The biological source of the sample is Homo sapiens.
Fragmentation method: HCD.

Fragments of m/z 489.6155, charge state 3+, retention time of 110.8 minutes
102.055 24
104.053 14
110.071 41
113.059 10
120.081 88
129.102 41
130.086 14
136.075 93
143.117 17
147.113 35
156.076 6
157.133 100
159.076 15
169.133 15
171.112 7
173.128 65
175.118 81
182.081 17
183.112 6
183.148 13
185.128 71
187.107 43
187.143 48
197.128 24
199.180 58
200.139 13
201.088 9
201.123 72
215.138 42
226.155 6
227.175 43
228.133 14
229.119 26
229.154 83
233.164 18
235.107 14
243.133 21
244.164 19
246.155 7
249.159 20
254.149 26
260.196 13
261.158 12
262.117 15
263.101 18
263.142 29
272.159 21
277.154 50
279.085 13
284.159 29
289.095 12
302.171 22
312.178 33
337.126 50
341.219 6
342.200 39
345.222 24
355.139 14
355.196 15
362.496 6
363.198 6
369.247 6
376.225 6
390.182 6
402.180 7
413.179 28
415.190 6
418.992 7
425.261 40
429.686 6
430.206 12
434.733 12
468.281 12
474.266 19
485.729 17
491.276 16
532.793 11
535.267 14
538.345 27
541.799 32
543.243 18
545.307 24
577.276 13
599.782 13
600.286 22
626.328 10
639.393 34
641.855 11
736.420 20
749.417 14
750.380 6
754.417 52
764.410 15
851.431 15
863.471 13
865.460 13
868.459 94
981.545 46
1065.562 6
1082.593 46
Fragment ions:
m/z 175.12: y1
m/z 312.18: y2
m/z 425.26: y3
m/z 538.35: y4
m/z 639.39: y5
m/z 754.42: y6
m/z 868.46: y7
m/z 434.73: y7(2+)
m/z 981.55: y8
m/z 491.28: y8(2+)
m/z 1082.59: y9
m/z 541.80: y9(2+)
m/z 641.86: y11(2+)
m/z 185.13: b2
m/z 272.16: b3
m/z 851.43: y7-NH3
m/z 1065.56: y9-NH3
m/z 532.79: y9-H2O(2+)
m/z 254.15: b3-H2O
m/z 468.28: b5-H2O
m/z 157.13: a2
m/z 244.16: a3
m/z 284.16: int SLT-H2O
m/z 302.17: int SLT
m/z 110.07: H immonium
Best hit: IASLTLNDTLLHR [99%]
Modified residues: none
Monoisotopic mass: 1465.8253 Da
Precursor mass error: -0.4 ppm
Matched intensity: 35%
Protein match: Calpain-1 catalytic subunit (CAPN1, P07384)
Residues: 121-133
Taxon: Homo sapiens
Precursor neutral mass: 1465.825 Da
Order not shown by the fragments: I1-A2